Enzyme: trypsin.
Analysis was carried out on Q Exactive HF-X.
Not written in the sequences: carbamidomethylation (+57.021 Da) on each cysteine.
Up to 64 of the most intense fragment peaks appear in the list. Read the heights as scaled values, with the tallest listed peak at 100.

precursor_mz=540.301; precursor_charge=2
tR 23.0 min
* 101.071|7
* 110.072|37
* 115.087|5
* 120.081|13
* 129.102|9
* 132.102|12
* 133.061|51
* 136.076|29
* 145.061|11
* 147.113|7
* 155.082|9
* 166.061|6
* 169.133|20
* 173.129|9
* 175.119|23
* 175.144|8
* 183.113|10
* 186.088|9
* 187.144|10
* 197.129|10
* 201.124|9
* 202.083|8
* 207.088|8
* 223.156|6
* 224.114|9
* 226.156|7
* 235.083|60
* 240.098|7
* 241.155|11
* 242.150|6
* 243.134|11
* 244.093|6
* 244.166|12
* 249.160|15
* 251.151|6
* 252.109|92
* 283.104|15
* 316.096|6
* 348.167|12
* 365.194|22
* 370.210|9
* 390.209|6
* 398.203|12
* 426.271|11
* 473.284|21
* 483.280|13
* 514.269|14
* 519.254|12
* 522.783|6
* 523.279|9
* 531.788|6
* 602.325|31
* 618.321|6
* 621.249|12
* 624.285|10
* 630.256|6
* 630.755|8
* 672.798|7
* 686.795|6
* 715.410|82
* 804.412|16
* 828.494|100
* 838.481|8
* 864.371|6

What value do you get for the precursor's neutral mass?
1078.587 Da, the result of (m/z minus 1.00728) times 2.

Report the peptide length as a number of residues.
It has 9 residues.

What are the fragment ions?
175.119 y1 +R, 473.284 y4 +ANL, 602.325 y5 +E, 715.410 y6 +L, 828.494 y7 +L, 483.280 y8^2+ +H, 252.109 b2 +NH, 365.194 b3 +L, 235.083 b2-NH3, 348.167 b3-NH3, 224.114 a2, 531.788 p-NH3^2+, 186.088 int(AN), 223.156 int(HL-CO), 243.134 int(LE), 251.151 int(HL), 110.072 H immonium

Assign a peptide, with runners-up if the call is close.
NHLLEANLR
Chance of being right: 99%
Not ruled out: none close